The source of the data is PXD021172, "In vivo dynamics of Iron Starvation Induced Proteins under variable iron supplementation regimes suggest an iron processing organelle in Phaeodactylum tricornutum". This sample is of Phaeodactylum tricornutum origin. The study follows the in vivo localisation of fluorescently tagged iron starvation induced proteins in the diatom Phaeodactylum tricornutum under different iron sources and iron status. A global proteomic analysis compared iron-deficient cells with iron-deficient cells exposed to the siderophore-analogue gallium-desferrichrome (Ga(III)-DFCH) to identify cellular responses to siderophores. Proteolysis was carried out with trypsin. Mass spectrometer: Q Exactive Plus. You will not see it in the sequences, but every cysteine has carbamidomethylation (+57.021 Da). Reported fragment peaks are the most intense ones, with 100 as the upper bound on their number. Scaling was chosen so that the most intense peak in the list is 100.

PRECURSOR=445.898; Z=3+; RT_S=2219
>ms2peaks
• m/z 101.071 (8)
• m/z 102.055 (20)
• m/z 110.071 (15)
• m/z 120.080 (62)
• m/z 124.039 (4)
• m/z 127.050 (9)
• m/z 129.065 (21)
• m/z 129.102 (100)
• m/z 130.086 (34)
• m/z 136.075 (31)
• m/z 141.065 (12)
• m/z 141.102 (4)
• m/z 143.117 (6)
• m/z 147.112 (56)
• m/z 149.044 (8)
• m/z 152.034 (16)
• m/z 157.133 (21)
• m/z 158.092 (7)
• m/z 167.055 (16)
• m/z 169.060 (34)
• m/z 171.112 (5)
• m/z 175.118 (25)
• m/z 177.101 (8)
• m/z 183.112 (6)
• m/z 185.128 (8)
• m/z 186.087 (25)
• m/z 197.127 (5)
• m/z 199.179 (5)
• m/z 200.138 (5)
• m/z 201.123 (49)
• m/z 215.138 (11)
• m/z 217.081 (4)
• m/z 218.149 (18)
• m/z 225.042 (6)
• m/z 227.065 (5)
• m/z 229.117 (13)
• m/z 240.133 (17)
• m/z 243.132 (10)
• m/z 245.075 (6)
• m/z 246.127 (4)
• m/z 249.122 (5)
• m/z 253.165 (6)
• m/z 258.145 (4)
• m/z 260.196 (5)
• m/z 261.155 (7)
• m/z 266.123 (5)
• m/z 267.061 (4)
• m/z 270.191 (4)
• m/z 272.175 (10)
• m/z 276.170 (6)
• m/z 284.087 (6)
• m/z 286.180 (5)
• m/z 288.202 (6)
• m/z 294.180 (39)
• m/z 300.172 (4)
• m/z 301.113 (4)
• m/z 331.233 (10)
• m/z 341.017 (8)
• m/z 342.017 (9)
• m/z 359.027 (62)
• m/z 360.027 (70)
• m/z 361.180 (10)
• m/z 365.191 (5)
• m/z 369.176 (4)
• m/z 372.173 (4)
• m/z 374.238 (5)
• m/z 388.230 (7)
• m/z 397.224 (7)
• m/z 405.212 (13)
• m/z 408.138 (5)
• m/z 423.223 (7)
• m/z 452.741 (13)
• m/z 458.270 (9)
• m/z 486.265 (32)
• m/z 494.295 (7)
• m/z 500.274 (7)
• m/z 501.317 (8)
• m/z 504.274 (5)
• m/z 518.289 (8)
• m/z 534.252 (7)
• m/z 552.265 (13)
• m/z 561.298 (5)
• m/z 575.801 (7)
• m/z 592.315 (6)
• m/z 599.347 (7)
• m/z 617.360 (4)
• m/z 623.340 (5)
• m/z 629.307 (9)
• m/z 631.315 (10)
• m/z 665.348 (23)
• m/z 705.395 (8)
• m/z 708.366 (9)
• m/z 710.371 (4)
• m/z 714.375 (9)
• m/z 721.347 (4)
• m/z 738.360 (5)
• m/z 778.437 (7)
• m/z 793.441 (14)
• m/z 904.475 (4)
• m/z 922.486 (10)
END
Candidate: GQDLEKLEEFK - almost certain
Share of listed intensity explained: 41%; Protein match: Chalcone isomerase domain-containing protein (PHATRDRAFT_48449, B7G763); Taxon: Phaeodactylum tricornutum; Precursor neutral mass: 1334.672 Da; Order taken from the database: G1-Q2
Annotated peaks:
imm Q: 101.07
imm E: 102.06
imm F: 120.08
y1-H2O: 129.10
y1-NH3: 130.09
y1: 147.11
a2: 158.09
b2-NH3: 169.06
b2: 186.09
y2-H2O: 276.17
b3-NH3: 284.09
y2: 294.18
b3: 301.11
internal LEE: 372.17
y6++: 397.22
y3-H2O: 405.21
y3: 423.22
y7-H2O++: 452.74
y8++: 518.29
y4-H2O: 534.25
y4: 552.27
y9++: 575.80
y10-NH3++: 631.32
y5: 665.35
y6: 793.44
y7-H2O: 904.48
y7: 922.49